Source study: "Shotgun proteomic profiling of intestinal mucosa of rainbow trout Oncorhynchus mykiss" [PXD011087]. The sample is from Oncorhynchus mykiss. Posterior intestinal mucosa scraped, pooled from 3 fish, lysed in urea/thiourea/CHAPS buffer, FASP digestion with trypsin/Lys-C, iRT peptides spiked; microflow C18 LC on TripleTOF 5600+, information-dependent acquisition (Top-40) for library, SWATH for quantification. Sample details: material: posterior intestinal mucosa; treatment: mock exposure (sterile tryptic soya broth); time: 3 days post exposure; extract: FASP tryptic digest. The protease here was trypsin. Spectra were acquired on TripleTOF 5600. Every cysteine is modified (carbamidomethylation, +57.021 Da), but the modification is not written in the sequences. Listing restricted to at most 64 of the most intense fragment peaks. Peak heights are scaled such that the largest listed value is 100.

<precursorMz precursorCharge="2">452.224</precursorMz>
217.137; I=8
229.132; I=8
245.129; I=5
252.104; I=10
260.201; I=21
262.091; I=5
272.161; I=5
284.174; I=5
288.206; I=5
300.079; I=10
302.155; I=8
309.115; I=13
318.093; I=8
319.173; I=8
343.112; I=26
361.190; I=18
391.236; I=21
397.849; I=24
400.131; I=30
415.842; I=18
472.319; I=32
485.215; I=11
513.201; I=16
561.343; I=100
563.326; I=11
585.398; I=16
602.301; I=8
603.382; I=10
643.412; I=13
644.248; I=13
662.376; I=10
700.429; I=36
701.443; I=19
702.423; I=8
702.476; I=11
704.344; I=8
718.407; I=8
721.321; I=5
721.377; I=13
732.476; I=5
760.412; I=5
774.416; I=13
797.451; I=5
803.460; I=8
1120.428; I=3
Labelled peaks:
* 260.201 = y2
* 391.236 = y3
* 561.343 = y5
* 721.377 = y6
* 361.190 = y6²⁺
* 343.112 = b3
* 400.131 = b4
* 644.248 = b6
* 704.344 = y6-NH3
* 302.155 = int GLM
Peptide matches:
1) [Gln->pyro-Glu]-QACGLMIK [0.99]
Elemental formula: C38H66N10O11S2
Theoretical neutral mass: 902.4354 Da
Explained intensity: 40%
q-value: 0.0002
Precursor neutral mass: 902.433 Da
Order taken from the database: Q1-A2, I7-K8